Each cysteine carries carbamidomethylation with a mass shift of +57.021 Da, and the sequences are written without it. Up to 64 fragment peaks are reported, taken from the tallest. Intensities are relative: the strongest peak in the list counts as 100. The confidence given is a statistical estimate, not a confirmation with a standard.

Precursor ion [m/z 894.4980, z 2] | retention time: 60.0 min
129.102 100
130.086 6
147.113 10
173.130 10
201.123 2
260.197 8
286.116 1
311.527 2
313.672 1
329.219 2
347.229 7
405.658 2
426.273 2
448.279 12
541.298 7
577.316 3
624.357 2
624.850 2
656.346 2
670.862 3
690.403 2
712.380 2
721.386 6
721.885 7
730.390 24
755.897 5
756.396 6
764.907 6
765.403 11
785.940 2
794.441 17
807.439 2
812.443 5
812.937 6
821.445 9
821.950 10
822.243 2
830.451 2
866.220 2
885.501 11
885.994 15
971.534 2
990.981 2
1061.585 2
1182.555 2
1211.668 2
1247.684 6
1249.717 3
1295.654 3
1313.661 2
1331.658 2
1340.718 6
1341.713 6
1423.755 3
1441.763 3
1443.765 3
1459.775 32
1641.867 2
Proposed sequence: SLKPDSVRSQLETSLK, 99%
Modifications: none; Chemical formula: C76H134N22O27; Calculated monoisotopic mass: 1786.9789 Da; Intensity explained: 88%; Bonds covered: 11 of 15; Observed mass: 1786.981 Da; Order taken from the database: S1-L2, S6-V7, R8-Q10
Identified fragments: 147.11 (y1), 260.20 (y2), 347.23 (y3), 448.28 (y4), 577.32 (y5), 690.40 (y6), 1061.59 (y9), 1247.68 (y11), 624.36 (y11^2), 1459.78 (y13), 730.39 (y13^2), 794.44 (y14^2), 201.12 (b2), 329.22 (b3), 426.27 (b4), 541.30 (b5), 1211.67 (b11), 1340.72 (b12), 670.86 (b12^2), 1441.76 (b13), 721.39 (b13^2), 764.91 (b14^2), 1641.87 (b15), 821.45 (b15^2), 129.10 (y1-H2O), 130.09 (y1-NH3), 721.89 (y13-NH3^2), 1423.76 (b13-H2O), 712.38 (b13-H2O^2), 755.90 (b14-H2O^2), 756.40 (b14-NH3^2), 812.44 (b15-H2O^2), 812.94 (b15-NH3^2), 173.13 (a2), 885.50 (p-H2O^2), 885.99 (p-NH3^2), 821.95 (b15^2 13C), 1341.71 (b12 13C)

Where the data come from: Organism of origin: Homo sapiens. Sample details: method: Q Exactive, LC-MS/MS. The proteins underwent trypsin digestion. MS2 fragmentation method: HCD.